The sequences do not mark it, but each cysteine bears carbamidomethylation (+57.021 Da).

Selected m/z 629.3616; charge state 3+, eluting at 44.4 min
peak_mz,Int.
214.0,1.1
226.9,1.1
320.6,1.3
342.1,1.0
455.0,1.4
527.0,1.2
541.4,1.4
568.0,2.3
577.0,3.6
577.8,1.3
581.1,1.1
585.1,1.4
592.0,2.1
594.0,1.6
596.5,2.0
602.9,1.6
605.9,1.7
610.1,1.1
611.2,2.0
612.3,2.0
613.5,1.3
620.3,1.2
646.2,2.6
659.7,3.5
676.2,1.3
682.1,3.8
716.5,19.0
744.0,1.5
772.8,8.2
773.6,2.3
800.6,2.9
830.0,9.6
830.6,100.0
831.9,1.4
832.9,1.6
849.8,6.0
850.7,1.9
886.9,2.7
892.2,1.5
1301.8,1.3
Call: LIDIINPTTKTVDALMK
Estimated confidence: 0.99
Other possibilities: none found
Modified residues: none
Formula: C84H148N20O26S
Error: +1.9 ppm
Explained intensity: 71%
Bond coverage: 7 of 16
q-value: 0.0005
Protein: Small ribosomal subunit protein uS10 (rpsJ, A0A2T5IPA1)
Protein positions: 73-89
Taxon: Trichococcus patagoniensis
Peaks accounted for:
568.0: b5
577.0: y5
577.8: y5 isotope
646.2: b12-H2O++
659.7: y12++
682.1: b6
716.5: y13++
772.8: y14++
830.6: y15++
886.9: y16++

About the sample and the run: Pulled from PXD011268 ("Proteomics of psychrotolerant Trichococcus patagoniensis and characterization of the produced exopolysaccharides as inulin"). Sample origin: Trichococcus patagoniensis. Sample details: strain: DSM 18806T; material: cells; treatment: growth at 30 °C; extract: French press lysate, in-gel tryptic digest; fraction: gel slice d. The proteins were cleaved with trypsin. Recorded with CID fragmentation (instrument: LTQ Orbitrap). Fragment tolerance: 0.5 m/z.